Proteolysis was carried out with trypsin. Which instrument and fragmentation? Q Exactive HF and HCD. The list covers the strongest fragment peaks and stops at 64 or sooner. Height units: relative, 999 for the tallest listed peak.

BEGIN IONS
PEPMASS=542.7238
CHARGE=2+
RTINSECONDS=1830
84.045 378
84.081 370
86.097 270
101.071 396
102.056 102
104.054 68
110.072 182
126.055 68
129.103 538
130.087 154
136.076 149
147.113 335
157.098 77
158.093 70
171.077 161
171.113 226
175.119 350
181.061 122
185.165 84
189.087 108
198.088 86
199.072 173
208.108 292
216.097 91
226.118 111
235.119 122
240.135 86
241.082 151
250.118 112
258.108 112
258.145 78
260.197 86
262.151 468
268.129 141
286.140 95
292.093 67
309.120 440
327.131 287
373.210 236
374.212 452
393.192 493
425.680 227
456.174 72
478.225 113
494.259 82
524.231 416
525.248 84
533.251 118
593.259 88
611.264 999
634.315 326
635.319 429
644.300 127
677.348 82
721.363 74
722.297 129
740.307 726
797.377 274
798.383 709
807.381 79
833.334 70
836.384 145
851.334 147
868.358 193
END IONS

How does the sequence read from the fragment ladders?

The neutral mass is 1083.433 Da for the 2+ precursor at m/z 542.7238.

y series, reading in from the C-terminus, initial value water plus a proton (19.018):
y1 175.119: +156.101 = R
y2 262.151: +87.032 = S
y3 393.192: +131.041 = M
y4 524.231: +131.039 = M
y5 611.264: +87.033 = S
y6 740.307: +129.043 = E
y7 868.358: +128.051 = Q
Taking the last y ion from MH+ leaves 216.08 = a gap that could be D + T, or E + S

Reading, N- to C-terminus: (216.08 Da)QESMMSR (unresolved stretches are given as masses).

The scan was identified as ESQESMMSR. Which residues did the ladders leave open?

216.08: ES, 216.075 by calculation
Total: 1083.432 Da calculated, 1083.433 Da from the precursor.

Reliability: confident
Assigned peaks:
- 84.045: immonium E-H2O
- 101.071: immonium Q
- 102.056: a1
- 104.054: immonium M
- 158.093: y1-NH3
- 175.119: y1
- 189.087: a2
- 199.072: b2-H2O
- 262.151: y2
- 327.131: b3-H2O
- 393.192: y3
- 425.680: y7-H2O^2
- 456.174: b4-H2O
- 524.231: y4
- 593.259: y5-H2O
- 611.264: y5
- 722.297: y6-H2O
- 740.307: y6
- 851.334: y7-NH3
- 868.358: y7